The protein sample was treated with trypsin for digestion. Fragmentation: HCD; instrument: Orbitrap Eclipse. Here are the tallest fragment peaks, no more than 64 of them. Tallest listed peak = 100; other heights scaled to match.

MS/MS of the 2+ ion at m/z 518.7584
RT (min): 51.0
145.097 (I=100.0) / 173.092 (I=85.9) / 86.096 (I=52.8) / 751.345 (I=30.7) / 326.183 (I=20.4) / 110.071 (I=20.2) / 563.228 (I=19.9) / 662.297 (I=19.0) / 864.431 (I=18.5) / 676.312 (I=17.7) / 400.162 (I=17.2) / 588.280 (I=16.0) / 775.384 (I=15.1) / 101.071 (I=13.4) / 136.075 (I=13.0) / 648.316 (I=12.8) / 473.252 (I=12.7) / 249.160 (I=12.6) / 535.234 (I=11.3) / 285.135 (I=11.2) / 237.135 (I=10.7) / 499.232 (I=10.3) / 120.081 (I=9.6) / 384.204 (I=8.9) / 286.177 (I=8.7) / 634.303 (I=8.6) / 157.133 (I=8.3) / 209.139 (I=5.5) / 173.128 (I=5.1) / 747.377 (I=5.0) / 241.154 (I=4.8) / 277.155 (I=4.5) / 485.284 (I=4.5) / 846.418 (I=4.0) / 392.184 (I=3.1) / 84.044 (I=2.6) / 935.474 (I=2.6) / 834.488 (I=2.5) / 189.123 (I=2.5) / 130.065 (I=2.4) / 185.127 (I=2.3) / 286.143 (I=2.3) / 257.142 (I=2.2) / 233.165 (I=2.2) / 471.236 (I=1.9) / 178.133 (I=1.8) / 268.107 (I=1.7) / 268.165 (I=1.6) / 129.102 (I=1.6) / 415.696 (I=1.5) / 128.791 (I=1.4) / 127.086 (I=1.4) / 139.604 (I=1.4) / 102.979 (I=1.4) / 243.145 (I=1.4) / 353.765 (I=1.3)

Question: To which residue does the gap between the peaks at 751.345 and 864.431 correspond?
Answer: The difference is 113.086, which corresponds to leucine or isoleucine (L/I), residue mass 113.084.

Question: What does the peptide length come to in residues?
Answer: The peptide is 9 residues long.

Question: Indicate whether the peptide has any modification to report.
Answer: No.

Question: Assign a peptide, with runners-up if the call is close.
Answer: TALYDFHVA, probability 0.99

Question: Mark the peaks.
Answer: 86.096 is imm(L/I), 110.071 is imm(H), 120.081 is imm(F), 136.075 is imm(Y), 145.097 is a2, 157.133 is int AL-CO, 173.092 is b2, 185.127 is int AL, 189.123 is y2, 209.139 is int HV-CO, 237.135 is int HV, 249.160 is int LY-CO, 257.142 is int FH-CO, 268.165 is b3-H2O, 277.155 is int LY, 285.135 is int FH, 286.177 is b3, 326.183 is y3, 384.204 is int FHV, 392.184 is int LYD, 400.162 is int DFH, 415.696 is b7-H2O 2+, 473.252 is y4, 499.232 is int DFHV, 563.228 is int YDFH, 588.280 is y5, 751.345 is y6, 846.418 is y7-H2O, 864.431 is y7, 935.474 is y8

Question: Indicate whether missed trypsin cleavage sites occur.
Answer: Zero missed sites.